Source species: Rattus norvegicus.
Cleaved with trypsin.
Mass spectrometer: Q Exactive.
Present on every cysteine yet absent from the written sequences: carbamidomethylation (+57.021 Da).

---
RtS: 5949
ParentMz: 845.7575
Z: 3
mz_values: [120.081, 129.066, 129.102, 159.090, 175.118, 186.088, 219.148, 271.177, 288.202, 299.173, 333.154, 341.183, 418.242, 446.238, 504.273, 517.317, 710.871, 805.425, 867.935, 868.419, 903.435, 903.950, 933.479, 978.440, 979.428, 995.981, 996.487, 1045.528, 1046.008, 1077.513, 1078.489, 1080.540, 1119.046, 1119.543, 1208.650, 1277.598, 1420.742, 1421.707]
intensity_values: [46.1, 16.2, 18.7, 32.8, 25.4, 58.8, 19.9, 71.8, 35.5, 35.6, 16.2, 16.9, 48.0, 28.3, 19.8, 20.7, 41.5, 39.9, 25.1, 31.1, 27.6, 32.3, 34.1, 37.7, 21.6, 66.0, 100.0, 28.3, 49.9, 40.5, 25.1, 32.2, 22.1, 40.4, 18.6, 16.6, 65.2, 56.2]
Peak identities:
m/z 120.081: immonium F
m/z 129.066: b2
m/z 175.118: y1
m/z 186.088: b3
m/z 271.177: y2-NH3
m/z 288.202: y2
m/z 299.173: b4
m/z 333.154: FQG internal
m/z 341.183: PDK internal
m/z 418.242: a5
m/z 446.238: b5
m/z 504.273: y4
m/z 710.871: y12++
m/z 805.425: y7
m/z 867.935: y16++
m/z 903.435: y17++
m/z 933.479: y8
m/z 995.981: y19++
m/z 996.487: y19++ iso1
m/z 1045.528: y20++
m/z 1080.540: y9
m/z 1119.046: y21++
m/z 1119.543: y21++ iso1
m/z 1208.650: y10
m/z 1420.742: y12
Matches:
- GAGLFVGQAGAADPDKFQGMISELR: 99%
Chemical formula: C111H175N31O35S
Monoisotopic mass: 2534.2588 Da
Error: -3.2 ppm
Matched intensity: 70%
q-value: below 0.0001
Precursor neutral mass: 2534.251 Da